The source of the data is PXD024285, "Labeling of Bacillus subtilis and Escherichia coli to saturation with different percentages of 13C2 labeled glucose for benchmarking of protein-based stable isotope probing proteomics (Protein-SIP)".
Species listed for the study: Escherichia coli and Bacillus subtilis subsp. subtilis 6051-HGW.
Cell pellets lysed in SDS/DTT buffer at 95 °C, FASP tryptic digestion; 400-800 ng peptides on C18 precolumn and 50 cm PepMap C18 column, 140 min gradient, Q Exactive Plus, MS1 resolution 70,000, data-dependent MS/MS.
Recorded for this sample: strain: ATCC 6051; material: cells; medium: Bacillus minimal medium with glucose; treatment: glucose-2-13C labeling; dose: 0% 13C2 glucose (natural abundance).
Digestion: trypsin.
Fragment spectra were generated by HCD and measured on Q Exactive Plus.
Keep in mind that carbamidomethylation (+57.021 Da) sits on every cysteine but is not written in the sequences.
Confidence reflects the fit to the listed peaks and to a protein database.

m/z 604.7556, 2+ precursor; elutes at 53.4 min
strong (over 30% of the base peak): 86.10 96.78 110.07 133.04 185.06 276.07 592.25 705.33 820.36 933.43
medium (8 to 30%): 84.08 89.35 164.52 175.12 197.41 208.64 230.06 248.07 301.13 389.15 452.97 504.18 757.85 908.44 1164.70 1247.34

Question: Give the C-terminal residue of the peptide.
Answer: Arginine, written R.

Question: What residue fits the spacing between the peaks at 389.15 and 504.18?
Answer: Delta = 115.03; match: aspartate (D) (residue mass 115.03).

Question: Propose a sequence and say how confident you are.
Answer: CDLDICEQR (high)

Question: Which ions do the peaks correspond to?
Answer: 86.10 imm. L/I, 133.04 a1, 175.12 y1, 248.07 a2, 276.07 b2, 389.15 b3, 504.18 b4, 592.25 y4, 705.33 y5, 820.36 y6, 933.43 y7

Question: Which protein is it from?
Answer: Probable adenylyl-sulfate kinase (cysC, O34577, Bacillus subtilis), residues 132 to 140.

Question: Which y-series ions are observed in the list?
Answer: y1, y4, y5, y6 and y7.

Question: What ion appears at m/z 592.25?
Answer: The signal at m/z 592.25 corresponds to y4, namely the last 4 residues (CEQR), charge 1+.

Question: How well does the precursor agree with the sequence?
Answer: Since the calculated m/z is 604.7554, the error works out to +0.4 ppm.